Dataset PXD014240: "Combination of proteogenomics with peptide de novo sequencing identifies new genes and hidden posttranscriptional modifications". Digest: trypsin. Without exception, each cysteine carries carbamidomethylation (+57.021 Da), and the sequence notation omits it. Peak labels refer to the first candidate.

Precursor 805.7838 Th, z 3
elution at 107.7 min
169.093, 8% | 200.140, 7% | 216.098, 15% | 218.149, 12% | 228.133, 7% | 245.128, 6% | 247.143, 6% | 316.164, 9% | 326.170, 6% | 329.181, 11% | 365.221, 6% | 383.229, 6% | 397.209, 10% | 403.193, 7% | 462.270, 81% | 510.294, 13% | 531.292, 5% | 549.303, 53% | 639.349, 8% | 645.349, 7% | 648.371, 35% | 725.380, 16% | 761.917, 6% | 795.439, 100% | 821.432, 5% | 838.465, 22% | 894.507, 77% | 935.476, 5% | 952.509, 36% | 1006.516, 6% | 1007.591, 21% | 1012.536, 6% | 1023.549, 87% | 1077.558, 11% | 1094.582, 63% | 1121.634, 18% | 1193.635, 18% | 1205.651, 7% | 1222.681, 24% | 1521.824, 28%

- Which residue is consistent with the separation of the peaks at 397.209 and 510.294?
  Spacing 113.085 -> leucine or isoleucine (L/I), residue mass 113.084.

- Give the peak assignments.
  218.15 is y2 +AK | 365.22 is y3 +F | 462.27 is y4 +P | 549.30 is y5 +S | 648.37 is y6 +V | 795.44 is y7 +F | 894.51 is y8 +V | 1007.59 is y9 +L | 1121.63 is y10 +N | 1222.68 is y11 +T | 397.21 is b4 | 510.29 is b5 +L | 725.38 is b7 +TN | 838.47 is b8 +L | 952.51 is b9 +N | 1023.55 is b10 +A | 1094.58 is b11 +A | 1521.82 is b15 | 200.14 is y2-H2O | 531.29 is y5-H2O | 1205.65 is y11-NH3 | 821.43 is b8-NH3 | 935.48 is b9-NH3 | 1006.52 is b10-NH3 | 1077.56 is b11-NH3 | 216.10 is int. TN | 228.13 is int. NL | 245.13 is int. PF | 247.14 is int. VF | 316.16 is int. PFA | 326.17 is int. PVE | 329.18 is int. LTN

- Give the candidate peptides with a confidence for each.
  APVELTNLNAAVTNLVFVSPFAK
Probability correct: 0.99
Other contenders: none in contention